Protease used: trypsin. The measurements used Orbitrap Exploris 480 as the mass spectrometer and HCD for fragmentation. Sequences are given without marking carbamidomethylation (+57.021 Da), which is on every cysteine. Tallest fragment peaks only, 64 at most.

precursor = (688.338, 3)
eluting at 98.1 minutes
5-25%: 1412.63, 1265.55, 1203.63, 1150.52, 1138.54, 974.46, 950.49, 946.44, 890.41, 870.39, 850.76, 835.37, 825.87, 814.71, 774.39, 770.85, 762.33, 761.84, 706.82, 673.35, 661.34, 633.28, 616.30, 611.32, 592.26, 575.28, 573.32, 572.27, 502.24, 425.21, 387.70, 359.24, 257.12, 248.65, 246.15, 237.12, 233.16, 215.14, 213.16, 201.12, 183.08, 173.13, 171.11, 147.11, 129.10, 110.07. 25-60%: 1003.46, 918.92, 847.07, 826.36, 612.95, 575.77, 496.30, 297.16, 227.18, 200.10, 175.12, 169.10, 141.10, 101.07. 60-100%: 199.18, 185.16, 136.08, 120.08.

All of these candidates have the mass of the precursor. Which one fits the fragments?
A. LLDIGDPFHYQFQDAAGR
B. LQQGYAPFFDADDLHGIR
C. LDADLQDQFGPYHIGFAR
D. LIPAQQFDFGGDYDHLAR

Best fit: D
Looking at matched b and y ions, we get 3 for A, 2 for B, 2 for C and 21 for D.

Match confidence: 99%
Assigned peaks: 101.07 imm. Q, 110.07 imm. H, 120.08 imm. F, 136.08 imm. Y, 141.10 internal-PA-CO, 169.10 internal-PA, 175.12 y1, 199.18 a2, 200.10 internal-AQ, 227.18 b2, 246.15 y2, 248.65 y4++, 257.12 internal-QQ, 297.16 internal-PAQ, 359.24 y3, 387.70 y6++, 425.21 internal-PAQQ, 496.30 y4, 502.24 y9++, 575.77 y10++, 611.32 y5, 612.95 y16+++, 633.28 y11++, 706.82 y12++, 761.84 y13-H2O++, 762.33 y13-NH3++, 770.85 y13++, 774.39 y6, 825.87 y14-H2O++, 826.36 y14-NH3++, 870.39 y15++, 918.92 y16++, 946.44 y8, 1003.46 y9, 1150.52 y10, 1265.55 y11, 1412.63 y12